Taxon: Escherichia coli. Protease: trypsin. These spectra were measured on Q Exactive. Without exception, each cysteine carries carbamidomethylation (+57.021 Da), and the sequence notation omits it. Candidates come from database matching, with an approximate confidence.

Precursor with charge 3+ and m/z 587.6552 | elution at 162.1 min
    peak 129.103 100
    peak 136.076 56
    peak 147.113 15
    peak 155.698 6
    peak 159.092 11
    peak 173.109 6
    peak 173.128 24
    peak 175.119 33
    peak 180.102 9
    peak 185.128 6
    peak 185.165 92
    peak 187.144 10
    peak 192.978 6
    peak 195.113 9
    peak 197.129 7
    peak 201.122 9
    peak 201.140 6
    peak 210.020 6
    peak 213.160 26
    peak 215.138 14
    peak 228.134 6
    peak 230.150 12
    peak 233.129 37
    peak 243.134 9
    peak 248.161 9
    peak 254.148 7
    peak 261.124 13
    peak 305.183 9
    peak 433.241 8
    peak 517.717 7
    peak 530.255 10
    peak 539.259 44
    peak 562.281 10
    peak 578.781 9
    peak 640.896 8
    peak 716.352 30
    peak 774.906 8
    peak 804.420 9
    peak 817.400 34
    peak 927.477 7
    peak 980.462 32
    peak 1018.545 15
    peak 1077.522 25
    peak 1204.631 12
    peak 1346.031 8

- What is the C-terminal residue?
  Residue: lysine (K).

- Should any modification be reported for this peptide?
  Yes (deamidation on Q10).

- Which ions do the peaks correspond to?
  y1-H2O 129.103 | y1 147.113 | imm. W 159.092 | a2 185.165 | b2 213.160 | y2-H2O 230.150 | y2 248.161 | y3 305.183 | y4 433.241 | y5 562.281 | y13++ 774.906 | y7 804.420 | y9 1018.545 | y10 1204.631

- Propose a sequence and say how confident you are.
  VLDTKWTLLQ[Deamidated]EQGTK (highly likely)

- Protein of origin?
  Keratin, type II cytoskeletal 5 (KRT5, P13647, Homo sapiens), residues 195 to 209; it is shared, with other genes numbering 1.

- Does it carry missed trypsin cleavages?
  The peptide has 1, after K5.

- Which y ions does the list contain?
  y1, y2, y3, y4, y5, y7, y9, y10 and y13.

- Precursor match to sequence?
  +4.6 ppm, based on a calculated m/z of 587.6525.